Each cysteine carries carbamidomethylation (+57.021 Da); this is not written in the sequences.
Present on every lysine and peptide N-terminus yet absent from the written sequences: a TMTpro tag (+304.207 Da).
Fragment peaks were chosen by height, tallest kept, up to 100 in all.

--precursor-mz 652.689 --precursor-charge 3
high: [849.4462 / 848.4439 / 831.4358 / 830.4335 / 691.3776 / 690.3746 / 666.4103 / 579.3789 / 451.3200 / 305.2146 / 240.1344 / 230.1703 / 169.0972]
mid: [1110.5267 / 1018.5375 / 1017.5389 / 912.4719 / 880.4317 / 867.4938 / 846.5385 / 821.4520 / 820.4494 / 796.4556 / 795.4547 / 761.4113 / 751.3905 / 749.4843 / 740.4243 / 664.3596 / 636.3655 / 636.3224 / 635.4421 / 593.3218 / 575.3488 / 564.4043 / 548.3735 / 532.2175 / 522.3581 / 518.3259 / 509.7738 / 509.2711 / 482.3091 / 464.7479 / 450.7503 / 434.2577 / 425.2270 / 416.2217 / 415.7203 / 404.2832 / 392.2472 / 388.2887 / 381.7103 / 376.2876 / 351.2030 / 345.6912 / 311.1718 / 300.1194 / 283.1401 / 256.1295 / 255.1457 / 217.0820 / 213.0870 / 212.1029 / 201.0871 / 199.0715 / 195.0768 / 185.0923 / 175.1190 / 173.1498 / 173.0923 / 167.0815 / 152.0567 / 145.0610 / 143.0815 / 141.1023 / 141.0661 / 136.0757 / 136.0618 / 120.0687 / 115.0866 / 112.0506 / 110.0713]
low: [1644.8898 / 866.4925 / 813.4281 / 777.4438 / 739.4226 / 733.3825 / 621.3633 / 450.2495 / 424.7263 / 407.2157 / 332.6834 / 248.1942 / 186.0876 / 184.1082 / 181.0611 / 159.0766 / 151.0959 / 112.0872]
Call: SSNASETEPNAIK (prob. 99%)
Mods: only the fixed ones
Formula: C70[13C]14H140N18[15N]4O30
Calculated monoisotopic mass: 1955.0457 Da
Cleavages seen: 10 of 12
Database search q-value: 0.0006
From protein: Probable JmjC domain-containing histone demethylation protein 2C (JMJD1C, Q15652)
Taxon: Homo sapiens
Neutral mass: 1955.045 Da
Peak labels: cleaved tag (305.2146); b1 (392.2472); y1 (451.3200); y2 (564.4043); b3 (593.3218); y3 (635.4421); a4 (636.3655); b4 (664.3596); b5-18 (733.3825); y4 (749.4843); b5 (751.3905); y5 (846.5385); b6 (880.4317); b8 (1110.5267)
Likely also present: VNGDASPAAAESGAK/3 at m/z 651.69, with b2 (518.3259); y2 (522.3581); b3 (575.3488); y3 (579.3789); y4 (666.4103); b4 (690.3746); b5 (761.4113); y5 (795.4547); b6 (848.4439); y6 (866.4925)

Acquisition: Sample from Homo sapiens. Protease: trypsin. Instrument: Orbitrap Exploris 480, HCD.